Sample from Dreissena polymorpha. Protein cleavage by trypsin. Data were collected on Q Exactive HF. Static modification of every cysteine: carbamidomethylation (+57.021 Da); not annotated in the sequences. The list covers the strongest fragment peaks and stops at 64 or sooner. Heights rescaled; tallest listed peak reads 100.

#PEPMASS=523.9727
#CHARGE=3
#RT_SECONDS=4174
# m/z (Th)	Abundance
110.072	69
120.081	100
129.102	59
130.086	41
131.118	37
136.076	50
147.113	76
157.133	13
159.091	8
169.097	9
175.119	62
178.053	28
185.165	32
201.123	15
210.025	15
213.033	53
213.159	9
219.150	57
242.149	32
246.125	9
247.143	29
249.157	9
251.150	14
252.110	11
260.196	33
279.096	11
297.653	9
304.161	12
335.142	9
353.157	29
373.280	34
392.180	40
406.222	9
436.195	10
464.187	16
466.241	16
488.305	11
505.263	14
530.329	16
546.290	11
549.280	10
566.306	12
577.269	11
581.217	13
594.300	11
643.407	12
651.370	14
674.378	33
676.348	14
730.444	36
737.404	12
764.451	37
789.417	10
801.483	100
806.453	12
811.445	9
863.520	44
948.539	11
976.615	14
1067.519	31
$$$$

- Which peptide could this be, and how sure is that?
  IQTNHLVLYDLIK
Assignment confidence: very high

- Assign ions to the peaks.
  147.113 (y1 +K); 260.196 (y2 +I); 373.280 (y3 +L); 488.305 (y4 +D); 651.370 (y5 +Y); 764.451 (y6 +L); 863.520 (y7 +V); 976.615 (y8 +L); 242.149 (b2 +IQ); 594.300 (b5 +TNH); 297.653 (b5²⁺); 806.453 (b7 +LV); 129.102 (y1-H2O); 130.086 (y1-NH3); 577.269 (b5-NH3); 789.417 (b7-NH3); 566.306 (a5); 353.157 (int TNH); 392.180 (int LYD); 466.241 (int TNHL); 505.263 (int LYDL); 110.072 (immonium H); 136.076 (immonium Y)

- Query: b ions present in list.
  b2, b5 and b7.

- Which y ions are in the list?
  y1, y2, y3, y4, y5, y6, y7 and y8.

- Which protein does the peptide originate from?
  Active breakpoint cluster region-related protein (DPMN_100227, A0A9D4LGM8), residues 873 to 885; number of other genes with the same peptide: 2.

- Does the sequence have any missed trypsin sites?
  No missed sites.